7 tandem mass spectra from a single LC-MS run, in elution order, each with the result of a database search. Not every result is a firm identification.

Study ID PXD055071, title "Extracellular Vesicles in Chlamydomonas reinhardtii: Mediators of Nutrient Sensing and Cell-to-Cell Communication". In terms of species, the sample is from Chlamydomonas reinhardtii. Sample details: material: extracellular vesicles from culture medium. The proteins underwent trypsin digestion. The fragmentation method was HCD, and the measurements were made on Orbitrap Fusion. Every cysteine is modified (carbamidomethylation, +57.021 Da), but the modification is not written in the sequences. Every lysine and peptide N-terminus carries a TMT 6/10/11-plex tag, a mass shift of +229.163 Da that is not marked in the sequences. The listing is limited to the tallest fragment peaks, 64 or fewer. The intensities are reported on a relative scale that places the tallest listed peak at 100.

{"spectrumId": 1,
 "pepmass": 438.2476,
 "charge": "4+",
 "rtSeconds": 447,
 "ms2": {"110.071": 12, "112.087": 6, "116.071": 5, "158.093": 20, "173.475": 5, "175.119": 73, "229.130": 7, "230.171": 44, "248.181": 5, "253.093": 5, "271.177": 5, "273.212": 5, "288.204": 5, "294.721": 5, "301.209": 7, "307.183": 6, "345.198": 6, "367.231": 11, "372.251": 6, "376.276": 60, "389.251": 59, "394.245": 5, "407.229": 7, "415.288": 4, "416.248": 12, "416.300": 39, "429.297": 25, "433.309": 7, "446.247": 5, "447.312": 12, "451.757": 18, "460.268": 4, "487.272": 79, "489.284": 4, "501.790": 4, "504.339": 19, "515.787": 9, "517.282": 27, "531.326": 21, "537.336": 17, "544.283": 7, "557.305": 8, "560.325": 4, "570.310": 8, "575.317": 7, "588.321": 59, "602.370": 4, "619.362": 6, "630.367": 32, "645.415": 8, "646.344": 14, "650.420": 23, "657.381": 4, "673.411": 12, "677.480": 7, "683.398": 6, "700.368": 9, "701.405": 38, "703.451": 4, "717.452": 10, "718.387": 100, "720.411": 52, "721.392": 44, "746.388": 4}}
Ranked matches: {"HAVLHDQTN(+0.98)GAK": "confident, 99%"}
Error: +2.1 ppm
Matched intensity: 26%
Bond coverage: 10 of 11
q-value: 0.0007
Protein: 2-oxoglutarate dehydrogenase, mitochondrial (CHLRE_12g537200v5, A0A2K3D581)
Observed mass: 1748.961 Da
Fragment matches: 110.071 = H immonium, 230.171 = cleaved tag, 367.231 = b1, 376.276 = y1, 394.245 = b5^2, 447.312 = y2, 451.757 = b6^2, 504.339 = y3, 515.787 = b7^2, 537.336 = b3, 557.305 = b8-18^2, 619.362 = y4, 650.420 = b4, 720.411 = y5

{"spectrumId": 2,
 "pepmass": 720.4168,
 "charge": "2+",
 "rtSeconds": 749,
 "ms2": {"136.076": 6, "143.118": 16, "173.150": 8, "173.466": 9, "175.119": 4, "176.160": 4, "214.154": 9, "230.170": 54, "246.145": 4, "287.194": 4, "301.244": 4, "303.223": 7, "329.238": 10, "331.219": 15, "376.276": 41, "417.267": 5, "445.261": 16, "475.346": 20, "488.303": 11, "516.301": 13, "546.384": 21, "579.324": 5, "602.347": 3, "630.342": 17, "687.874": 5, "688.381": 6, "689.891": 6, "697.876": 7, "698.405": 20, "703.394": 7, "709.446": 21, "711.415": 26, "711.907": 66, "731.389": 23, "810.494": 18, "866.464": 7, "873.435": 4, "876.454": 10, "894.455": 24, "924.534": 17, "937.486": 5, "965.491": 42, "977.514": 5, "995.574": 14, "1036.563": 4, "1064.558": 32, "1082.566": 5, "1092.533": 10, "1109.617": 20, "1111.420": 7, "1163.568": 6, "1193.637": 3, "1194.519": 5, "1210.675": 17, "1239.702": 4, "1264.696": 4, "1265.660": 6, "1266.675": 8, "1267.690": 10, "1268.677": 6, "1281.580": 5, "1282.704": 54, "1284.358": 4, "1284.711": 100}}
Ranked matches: {"TNANTYAVK": "confident, 99%"}
Error: +0.3 ppm
Matched intensity: 58%
Bond coverage: 8 of 8
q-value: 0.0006
Observed mass: 1438.819 Da
Fragment matches: 136.076 = Y immonium, 230.170 = cleaved tag, 303.223 = a1, 331.219 = b1, 376.276 = y1, 417.267 = a2, 445.261 = b2, 475.346 = y2, 488.303 = a3, 516.301 = b3, 546.384 = y3, 602.347 = a4, 630.342 = b4, 703.394 = a5, 709.446 = y4, 711.415 = prec-18^2, 711.907 = prec-17^2, 731.389 = b5, 810.494 = y5, 866.464 = a6, 894.455 = b6, 924.534 = y6, 965.491 = b7, 995.574 = y7, 1036.563 = a8, 1064.558 = b8, 1109.617 = y8

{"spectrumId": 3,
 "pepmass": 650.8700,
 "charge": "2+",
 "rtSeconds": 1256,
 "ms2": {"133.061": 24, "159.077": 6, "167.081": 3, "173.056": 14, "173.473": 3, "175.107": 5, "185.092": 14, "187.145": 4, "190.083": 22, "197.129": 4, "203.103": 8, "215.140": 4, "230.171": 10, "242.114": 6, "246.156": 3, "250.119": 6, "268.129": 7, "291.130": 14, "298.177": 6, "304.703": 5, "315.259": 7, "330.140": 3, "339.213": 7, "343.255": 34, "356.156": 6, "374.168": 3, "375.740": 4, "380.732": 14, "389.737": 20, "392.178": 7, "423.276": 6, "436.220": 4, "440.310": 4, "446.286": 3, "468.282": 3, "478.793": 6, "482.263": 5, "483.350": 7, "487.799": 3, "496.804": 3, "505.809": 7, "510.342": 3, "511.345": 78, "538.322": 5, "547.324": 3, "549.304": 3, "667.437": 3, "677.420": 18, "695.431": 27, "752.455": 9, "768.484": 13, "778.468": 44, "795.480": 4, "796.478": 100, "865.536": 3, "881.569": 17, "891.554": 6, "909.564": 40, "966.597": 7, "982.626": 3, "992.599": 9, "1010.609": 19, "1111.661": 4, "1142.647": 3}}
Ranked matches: {"LPAPSTITTGN": "confident, 99%"}
Error: +1.3 ppm
Matched intensity: 77%
Bond coverage: 9 of 10
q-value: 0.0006
Observed mass: 1299.725 Da
Fragment matches: 133.061 = y1, 159.077 = internal TG, 167.081 = internal PS-18, 173.056 = y2-17, 175.107 = internal TT-28, 185.092 = internal PS, 187.145 = internal TI-28, 190.083 = y2, 197.129 = internal TI-18, 203.103 = internal TT, 215.140 = internal TI, 230.171 = cleaved tag, 291.130 = y3, 315.259 = a1, 343.255 = b1, 374.168 = y4-18, 392.178 = y4, 440.310 = b2, 483.350 = a3, 511.345 = b3, 667.437 = a5, 677.420 = b5-18, 695.431 = b5, 768.484 = a6, 778.468 = b6-18, 796.478 = b6, 881.569 = a7, 891.554 = b7-18, 909.564 = b7, 992.599 = b8-18, 1010.609 = b8, 1111.661 = b9

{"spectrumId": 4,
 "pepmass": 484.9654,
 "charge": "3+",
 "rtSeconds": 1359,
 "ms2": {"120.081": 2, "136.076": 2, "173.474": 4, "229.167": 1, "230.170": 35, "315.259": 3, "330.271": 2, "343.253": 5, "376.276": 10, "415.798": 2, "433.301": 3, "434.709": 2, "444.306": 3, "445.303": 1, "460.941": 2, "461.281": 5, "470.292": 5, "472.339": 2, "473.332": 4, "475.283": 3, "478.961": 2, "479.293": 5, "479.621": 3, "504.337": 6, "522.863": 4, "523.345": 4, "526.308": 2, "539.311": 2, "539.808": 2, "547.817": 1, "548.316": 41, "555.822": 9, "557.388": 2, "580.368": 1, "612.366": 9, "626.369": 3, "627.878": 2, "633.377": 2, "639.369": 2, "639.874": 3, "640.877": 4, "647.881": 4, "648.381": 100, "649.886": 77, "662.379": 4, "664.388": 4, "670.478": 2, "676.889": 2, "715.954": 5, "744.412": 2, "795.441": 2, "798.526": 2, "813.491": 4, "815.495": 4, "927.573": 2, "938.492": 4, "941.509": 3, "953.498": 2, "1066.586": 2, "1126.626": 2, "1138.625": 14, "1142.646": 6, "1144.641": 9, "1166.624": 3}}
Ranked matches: {"LTIIQEQK with a sodium ion in place of a proton (+21.982 Da); the site is not settled": "possible, 40%", "other": "possible, 60%"}
Observed mass: 1451.874 Da
Fragment matches: 230.170 = cleaved tag, 315.259 = a1, 343.253 = b1, 376.276 = y1, 444.306 = b2, 478.961 = prec-18^3, 479.293 = prec-17^3, 504.337 = y2, 555.822 = y7^2, 557.388 = b3, 670.478 = b4, 798.526 = b5

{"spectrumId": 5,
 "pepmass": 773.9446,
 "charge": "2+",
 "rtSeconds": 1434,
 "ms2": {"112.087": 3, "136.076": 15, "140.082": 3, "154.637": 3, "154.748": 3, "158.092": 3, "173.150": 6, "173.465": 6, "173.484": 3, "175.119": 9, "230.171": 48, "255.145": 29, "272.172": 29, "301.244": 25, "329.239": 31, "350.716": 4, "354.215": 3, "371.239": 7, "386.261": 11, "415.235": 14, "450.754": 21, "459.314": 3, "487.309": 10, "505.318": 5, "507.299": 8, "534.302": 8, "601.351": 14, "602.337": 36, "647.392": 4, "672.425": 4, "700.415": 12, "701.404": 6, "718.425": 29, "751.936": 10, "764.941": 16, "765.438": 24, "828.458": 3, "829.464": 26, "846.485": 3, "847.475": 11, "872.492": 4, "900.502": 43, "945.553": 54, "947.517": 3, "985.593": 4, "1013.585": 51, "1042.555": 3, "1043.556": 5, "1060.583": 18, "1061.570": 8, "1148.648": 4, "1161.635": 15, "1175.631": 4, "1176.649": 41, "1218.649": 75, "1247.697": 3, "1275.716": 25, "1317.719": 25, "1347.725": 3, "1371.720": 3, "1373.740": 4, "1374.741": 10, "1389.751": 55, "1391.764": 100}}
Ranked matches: {"VGTN(+0.98)VQALYVPR": "confident, 98%"}
Error: +1.9 ppm
Matched intensity: 68%
Bond coverage: 11 of 11
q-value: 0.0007
Observed mass: 1545.875 Da
Fragment matches: 112.087 = R-17 immonium, 136.076 = Y immonium, 158.092 = y1-17, 175.119 = y1, 230.171 = cleaved tag, 255.145 = y2-17, 272.172 = y2, 301.244 = a1, 329.239 = b1, 354.215 = y3-17, 371.239 = y3, 386.261 = b2, 415.235 = y7-17^2, 459.314 = a3, 487.309 = b3, 534.302 = y4, 602.337 = b4, 647.392 = y5, 701.404 = b5, 718.425 = y6, 764.941 = prec-18^2, 765.438 = prec-17^2, 829.464 = b6, 846.485 = y7, 900.502 = b7, 945.553 = y8, 985.593 = a8, 1013.585 = b8, 1043.556 = y9-17, 1060.583 = y9, 1148.648 = a9, 1161.635 = y10, 1176.649 = b9, 1218.649 = y11, 1275.716 = b10

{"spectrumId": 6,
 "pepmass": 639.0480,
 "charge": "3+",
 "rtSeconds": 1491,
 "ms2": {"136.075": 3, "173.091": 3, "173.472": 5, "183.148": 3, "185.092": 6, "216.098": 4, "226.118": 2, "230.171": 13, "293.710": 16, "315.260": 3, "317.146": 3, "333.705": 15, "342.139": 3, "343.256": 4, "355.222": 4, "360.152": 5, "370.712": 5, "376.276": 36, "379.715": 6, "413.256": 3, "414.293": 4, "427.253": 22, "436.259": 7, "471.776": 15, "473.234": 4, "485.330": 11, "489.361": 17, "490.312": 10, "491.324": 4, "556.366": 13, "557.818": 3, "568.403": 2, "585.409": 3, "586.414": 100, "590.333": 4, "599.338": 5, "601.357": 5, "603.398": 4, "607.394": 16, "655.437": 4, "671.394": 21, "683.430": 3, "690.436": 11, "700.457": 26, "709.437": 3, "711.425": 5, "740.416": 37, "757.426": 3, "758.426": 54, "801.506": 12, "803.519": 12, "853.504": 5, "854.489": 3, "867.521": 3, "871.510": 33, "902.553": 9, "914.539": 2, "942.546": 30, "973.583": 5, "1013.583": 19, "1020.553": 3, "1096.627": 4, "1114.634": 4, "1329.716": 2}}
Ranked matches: {"AAADLSLAALIGAN(+0.98)GK": "likely, 70%", "other": "unlikely, 30%"}
Observed mass: 1914.122 Da
Fragment matches: 230.171 = cleaved tag, 376.276 = y1, 671.394 = b5, 740.416 = b6-18, 758.426 = b6, 853.504 = b7-18, 871.510 = b7, 902.553 = y7, 942.546 = b8, 973.583 = y8, 1013.583 = b9

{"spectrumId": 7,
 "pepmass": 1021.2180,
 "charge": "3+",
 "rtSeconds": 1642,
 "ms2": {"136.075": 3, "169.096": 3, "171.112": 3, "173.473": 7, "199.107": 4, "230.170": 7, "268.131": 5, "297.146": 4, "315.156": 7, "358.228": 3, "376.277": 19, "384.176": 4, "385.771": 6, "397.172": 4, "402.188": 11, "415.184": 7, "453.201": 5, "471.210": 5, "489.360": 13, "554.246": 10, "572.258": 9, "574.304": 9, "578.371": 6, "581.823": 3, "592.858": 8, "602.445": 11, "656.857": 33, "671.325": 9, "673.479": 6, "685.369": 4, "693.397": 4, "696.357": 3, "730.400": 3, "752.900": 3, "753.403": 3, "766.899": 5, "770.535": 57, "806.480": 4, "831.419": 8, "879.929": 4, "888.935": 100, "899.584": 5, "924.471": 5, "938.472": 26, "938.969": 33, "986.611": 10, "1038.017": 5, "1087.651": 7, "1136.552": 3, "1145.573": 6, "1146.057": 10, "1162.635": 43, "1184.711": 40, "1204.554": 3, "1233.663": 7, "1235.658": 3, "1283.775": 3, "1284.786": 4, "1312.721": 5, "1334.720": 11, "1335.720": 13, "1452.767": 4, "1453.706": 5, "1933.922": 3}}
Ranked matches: {"QTDRPAVSIDGYEDVPTSEPALLK at M+2": "confident, 99%"}
Matched intensity: 66%
Bond coverage: 17 of 23
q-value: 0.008
Protein: Granulins domain-containing protein (CHLRE_05g247851v5, A8I5R9)
Observed mass: 3060.632 Da (M+2 peak)
Fragment matches: 136.075 = Y immonium, 169.096 = internal PA, 171.112 = internal AV, 199.107 = internal PT, 230.170 = cleaved tag, 358.228 = b1, 376.277 = y1, 385.771 = y5^2, 415.184 = internal PTSE, 489.360 = y2, 574.304 = b3, 592.858 = y9^2, 602.445 = y3, 656.857 = b10^2, 673.479 = y4, 685.369 = b11^2, 730.400 = b4, 766.899 = b12^2, 770.535 = y5, 831.419 = b13^2, 879.929 = b14-18^2, 888.935 = b14^2, 899.584 = y6, 938.472 = b15^2, 938.969 = b15^2 13C, 986.611 = y7, 1087.651 = y8, 1136.552 = b19-18^2, 1184.711 = y9, 1283.775 = y10, 1284.786 = y10 13C